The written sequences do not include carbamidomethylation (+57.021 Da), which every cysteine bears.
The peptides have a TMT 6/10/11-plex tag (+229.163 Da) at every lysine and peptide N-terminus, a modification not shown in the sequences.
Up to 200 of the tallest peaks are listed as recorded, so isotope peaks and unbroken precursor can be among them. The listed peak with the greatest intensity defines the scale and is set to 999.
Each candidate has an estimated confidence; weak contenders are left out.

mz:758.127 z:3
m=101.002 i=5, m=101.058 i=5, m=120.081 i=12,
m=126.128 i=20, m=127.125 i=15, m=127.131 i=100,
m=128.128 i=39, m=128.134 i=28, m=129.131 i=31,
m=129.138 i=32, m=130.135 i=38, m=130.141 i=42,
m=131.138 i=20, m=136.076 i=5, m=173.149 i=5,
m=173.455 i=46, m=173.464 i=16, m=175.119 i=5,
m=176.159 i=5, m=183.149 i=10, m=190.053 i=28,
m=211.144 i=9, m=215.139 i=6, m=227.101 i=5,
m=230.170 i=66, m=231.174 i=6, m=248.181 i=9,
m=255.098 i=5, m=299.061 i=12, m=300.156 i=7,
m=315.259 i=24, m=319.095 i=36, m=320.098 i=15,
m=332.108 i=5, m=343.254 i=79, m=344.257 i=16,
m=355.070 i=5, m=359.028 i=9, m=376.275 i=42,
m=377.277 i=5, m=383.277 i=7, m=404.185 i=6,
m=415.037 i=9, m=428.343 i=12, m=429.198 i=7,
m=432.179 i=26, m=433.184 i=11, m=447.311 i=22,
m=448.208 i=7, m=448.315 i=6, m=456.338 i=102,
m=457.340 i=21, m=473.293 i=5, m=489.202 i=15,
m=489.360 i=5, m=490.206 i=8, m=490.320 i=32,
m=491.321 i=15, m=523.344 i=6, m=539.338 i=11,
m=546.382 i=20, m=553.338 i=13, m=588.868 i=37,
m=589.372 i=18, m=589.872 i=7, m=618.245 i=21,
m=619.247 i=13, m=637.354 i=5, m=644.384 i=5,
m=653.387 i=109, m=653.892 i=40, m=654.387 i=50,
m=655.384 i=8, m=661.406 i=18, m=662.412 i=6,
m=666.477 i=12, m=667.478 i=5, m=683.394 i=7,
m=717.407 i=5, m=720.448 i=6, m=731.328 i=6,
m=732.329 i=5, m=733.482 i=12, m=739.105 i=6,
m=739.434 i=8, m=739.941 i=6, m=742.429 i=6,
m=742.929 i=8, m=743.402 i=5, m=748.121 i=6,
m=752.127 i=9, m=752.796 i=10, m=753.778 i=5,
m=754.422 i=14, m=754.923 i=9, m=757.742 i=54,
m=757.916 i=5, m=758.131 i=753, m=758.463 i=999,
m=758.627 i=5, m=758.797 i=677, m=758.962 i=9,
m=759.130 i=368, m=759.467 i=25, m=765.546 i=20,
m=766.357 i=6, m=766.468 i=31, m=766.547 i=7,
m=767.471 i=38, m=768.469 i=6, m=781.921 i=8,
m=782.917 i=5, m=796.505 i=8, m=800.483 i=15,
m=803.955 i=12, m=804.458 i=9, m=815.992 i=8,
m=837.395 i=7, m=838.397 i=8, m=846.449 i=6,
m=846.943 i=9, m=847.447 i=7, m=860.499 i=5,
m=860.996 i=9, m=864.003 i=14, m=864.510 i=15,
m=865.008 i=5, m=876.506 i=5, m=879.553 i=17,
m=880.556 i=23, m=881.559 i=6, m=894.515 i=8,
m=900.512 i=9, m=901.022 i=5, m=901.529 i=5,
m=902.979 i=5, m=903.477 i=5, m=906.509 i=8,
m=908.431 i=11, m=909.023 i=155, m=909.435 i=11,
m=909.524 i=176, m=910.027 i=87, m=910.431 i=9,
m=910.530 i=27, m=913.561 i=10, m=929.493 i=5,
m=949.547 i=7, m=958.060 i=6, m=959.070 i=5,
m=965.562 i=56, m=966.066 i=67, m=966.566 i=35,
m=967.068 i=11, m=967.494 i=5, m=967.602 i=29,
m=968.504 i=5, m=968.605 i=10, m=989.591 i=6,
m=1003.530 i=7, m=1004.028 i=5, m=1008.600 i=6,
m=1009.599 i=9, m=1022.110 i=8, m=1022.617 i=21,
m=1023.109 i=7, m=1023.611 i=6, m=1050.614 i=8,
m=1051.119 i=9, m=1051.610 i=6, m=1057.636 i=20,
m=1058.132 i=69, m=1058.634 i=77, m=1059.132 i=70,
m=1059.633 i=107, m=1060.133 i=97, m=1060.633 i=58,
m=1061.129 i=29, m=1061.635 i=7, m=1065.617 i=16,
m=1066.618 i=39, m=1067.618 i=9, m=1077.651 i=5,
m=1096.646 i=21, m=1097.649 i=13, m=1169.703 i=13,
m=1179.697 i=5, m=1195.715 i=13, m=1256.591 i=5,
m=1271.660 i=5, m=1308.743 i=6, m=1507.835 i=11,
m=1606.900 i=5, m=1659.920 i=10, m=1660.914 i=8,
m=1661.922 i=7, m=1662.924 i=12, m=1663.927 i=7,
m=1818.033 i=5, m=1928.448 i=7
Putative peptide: LLPLVSDEVFIRDVAK
Reliability: almost certain
Molecular formula: C100[13C]8H180N22[15N]2O28 | Calculated monoisotopic mass: 2271.3608 Da | Intensity explained: 73% | Bond coverage: 12 of 15 | Organism: Homo sapiens
Fragment annotation: {"758.46": "prec 3+ iso1", "758.13": "prec 3+", "758.80": "prec 3+ iso2", "759.13": "prec 3+ iso3", "909.52": "y14 2+ iso1", "909.02": "y14 2+", "653.39": "y9 2+", "456.34": "b2", "127.13": "reporter", "910.03": "y14 2+ iso2", "343.25": "b1", "966.07": "y15 2+ iso1", "230.17": "whole tag", "965.56": "y15 2+", "376.28": "y1", "130.14": "reporter", "653.89": "y9 2+ iso1", "128.13": "reporter", "130.14": "reporter", "588.87": "y8 2+", "966.57": "y15 2+ iso2", "129.14": "reporter", "129.13": "reporter", "967.60": "b7", "128.13": "reporter", "910.53": "y14 2+ iso3", "315.26": "a1", "447.31": "y2", "1096.65": "b8", "457.34": "b2 iso1", "131.14": "reporter", "126.13": "reporter", "546.38": "y3", "765.55": "b5", "589.37": "y8 2+ iso1", "661.41": "y4", "344.26": "b1 iso1", "864.51": "b13 2+ iso1", "800.48": "y5-NH3", "127.13": "reporter", "864.00": "b13 2+", "754.42": "y11 2+", "1097.65": "b8 iso1", "1195.72": "b9", "428.34": "a2", "666.48": "b4", "803.96": "y12 2+", "120.08": "imm. F", "967.07": "y15 2+ iso3", "1507.84": "y11", "539.34": "y7 2+", "968.61": "b7 iso1", "913.56": "y6-NH3", "183.15": "LP-CO internal", "211.14": "LP internal", "861.00": "y13 2+ iso1", "900.51": "y14-NH3 2+", "752.13": "prec-H2O 3+", "804.46": "y12 2+ iso1", "754.92": "y11 2+ iso1", "589.87": "y8 2+ iso2", "766.55": "b5 iso1", "662.41": "y4 iso1", "448.32": "y2 iso1", "231.17": "whole tag iso1", "865.01": "b13 2+ iso2", "860.50": "y13 2+", "1077.65": "y7", "644.38": "y4-NH3", "667.48": "b4 iso1", "1606.90": "y12", "377.28": "y1 iso1", "332.11": "SDE internal"}

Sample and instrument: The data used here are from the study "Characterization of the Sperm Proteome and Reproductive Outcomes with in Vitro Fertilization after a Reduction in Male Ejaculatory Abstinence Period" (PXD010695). Organism: Homo sapiens. Conditions of this sample: material: sperm from semen; clinical group: normal. Proteins were subjected to digestion with trypsin. These are HCD spectra acquired on Orbitrap Fusion.